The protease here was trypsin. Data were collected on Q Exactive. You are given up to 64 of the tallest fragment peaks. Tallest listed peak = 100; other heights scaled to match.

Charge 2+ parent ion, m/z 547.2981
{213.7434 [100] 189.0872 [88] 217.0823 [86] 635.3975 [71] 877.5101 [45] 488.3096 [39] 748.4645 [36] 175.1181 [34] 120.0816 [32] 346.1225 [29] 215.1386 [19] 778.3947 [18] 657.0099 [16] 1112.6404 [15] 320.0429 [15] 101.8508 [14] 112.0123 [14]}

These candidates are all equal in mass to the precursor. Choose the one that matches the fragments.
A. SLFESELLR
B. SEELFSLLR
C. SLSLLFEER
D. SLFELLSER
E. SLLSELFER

Answer: B

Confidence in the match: 0.99
Fragment annotation:
120.0816	imm. F
175.1181	y1
189.0872	a2
217.0823	b2
346.1225	b3
488.3096	y4
635.3975	y5
748.4645	y6
877.5101	y7